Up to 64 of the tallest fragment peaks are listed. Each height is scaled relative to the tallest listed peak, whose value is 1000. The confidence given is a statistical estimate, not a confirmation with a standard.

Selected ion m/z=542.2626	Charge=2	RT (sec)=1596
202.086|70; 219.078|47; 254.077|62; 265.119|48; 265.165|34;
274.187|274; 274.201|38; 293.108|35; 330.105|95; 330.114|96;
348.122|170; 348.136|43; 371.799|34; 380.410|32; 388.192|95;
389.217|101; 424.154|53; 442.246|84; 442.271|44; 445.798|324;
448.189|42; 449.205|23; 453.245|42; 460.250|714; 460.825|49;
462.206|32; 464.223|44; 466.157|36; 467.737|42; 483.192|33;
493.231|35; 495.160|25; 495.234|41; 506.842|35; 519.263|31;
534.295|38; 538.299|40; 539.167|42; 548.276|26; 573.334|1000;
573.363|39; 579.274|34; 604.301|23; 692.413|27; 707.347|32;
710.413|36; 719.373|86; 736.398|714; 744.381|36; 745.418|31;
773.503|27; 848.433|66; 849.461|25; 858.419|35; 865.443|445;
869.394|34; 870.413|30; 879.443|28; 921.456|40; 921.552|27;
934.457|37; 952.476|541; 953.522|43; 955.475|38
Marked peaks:
b2	219.078
y2	274.187
b3-H2O	330.114
b3	348.122
y3	389.217
y4	460.250
y8-H2O²⁺	467.737
SEYL internal	493.231
y5	573.334
y6-NH3	719.373
y6	736.398
y7	865.443
y8-H2O	934.457
y8	952.476
Suggested sequence: MSEYLADVR
Confidence in the match: 0.99
PTMs: none; Formula: C46H74N12O16S; Theoretical neutral mass: 1082.5066 Da; Mass error: +3.7 ppm; Explained intensity: 65%; Backbone bonds with an ion: 7 of 8; From protein: DUF2853 domain-containing protein (BruAb1_1395, Q57CA8); Organism: Brucella abortus; Neutral mass: 1082.511 Da; Order taken from the database: V8-R9

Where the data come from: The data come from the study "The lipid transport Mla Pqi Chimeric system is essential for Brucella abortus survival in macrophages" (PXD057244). Source organism: Brucella abortus. Sample conditions: material: cell lysate; extract: Strep-tag affinity pull-down of MpcA (MagStrep XT beads). The digesting enzyme was trypsin. These spectra were measured on timsTOF Pro.